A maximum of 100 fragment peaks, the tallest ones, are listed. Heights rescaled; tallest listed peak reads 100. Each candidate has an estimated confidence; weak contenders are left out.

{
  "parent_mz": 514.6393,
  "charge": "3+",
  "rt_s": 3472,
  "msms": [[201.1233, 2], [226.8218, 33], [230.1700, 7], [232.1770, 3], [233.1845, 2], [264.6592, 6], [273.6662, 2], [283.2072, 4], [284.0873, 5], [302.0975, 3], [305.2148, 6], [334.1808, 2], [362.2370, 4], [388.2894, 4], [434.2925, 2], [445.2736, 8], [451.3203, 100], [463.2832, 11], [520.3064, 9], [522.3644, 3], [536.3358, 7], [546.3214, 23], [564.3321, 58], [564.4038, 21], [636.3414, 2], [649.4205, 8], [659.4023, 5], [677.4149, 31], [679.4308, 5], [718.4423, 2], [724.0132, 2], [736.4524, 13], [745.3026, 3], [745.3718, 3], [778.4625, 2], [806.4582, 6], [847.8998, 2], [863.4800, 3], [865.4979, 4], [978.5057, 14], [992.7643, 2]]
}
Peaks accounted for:
- 451.3203: y1 +K[TMTpro]
- 564.4038: y2 +L
- 679.4308: y3 +D
- 736.4524: y4 +G
- 865.4979: y5 +Q[Deamidated]
- 362.2370: b1 +[TMTpro]-G
- 463.2832: b2 +T
- 564.3321: b3 +T
- 677.4149: b4 +L
- 806.4582: b5 +Q[Deamidated]
- 863.4800: b6 +G
- 978.5057: b7 +D
- 434.2925: y1-17
- 718.4423: y4-18
- 445.2736: b2-18
- 546.3214: b3-18
- 659.4023: b4-18
- 536.3358: a3
- 649.4205: a4
- 778.4625: a5
- 302.0975: int(Q[Deamidated]GD)
- 305.2148: intact tag
First choice: [TMTpro]-GTTLQ[Deamidated]GDLK[TMTpro] 99%
Molecular formula: C55[13C]14H118N12[15N]4O22
Precursor mass error: +0.2 ppm
Explained intensity: 77%
Backbone bonds with an ion: 8 of 8
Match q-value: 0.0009
Order not fixed by the main ion series: none

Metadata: Protein digestion was performed with trypsin. MS/MS acquired on Orbitrap Fusion Lumos.